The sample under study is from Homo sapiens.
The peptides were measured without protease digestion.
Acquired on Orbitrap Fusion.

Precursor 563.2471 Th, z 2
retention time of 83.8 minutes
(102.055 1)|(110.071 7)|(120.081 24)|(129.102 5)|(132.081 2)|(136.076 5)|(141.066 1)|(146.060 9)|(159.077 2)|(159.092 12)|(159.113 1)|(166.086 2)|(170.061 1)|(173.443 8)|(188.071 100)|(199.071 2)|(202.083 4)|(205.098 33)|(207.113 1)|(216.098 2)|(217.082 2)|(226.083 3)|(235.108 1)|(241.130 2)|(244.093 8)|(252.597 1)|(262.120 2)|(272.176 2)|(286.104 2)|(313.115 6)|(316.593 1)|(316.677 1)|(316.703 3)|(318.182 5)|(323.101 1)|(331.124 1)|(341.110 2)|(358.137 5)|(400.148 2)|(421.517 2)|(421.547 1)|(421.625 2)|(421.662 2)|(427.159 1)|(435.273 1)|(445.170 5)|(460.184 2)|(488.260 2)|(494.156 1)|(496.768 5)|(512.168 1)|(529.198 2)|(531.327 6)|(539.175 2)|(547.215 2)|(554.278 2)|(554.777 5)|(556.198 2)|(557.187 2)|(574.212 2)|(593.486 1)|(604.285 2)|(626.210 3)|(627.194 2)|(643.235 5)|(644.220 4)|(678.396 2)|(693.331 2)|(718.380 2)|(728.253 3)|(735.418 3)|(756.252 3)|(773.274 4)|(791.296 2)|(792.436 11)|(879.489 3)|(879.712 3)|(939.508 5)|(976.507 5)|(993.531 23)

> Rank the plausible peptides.
NENSESFLW (near certain)

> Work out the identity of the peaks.
Imm-E = 102.055, Imm-F = 120.081, Imm-W = 159.092, y1 = 205.098, a2 = 216.098, b2-18 = 226.083, b2 = 244.093, internal ENS-18 = 313.115, y2 = 318.182, internal ENS = 331.124, b3-17 = 341.110, b3 = 358.137, b4-18 = 427.159, b4 = 445.170, b5-18 = 556.198, b5-17 = 557.187, b5 = 574.212, b6-18 = 643.235, b6-17 = 644.220

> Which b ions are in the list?
b2, b3, b4 and b5.

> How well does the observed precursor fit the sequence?
Error +1.9 ppm vs. calculated m/z 563.2460.

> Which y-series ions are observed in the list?
y1 and y2.

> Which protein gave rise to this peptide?
Phosphatidylinositol phosphatase PTPRQ (PTPRQ, Q9UMZ3), residues 262 to 270.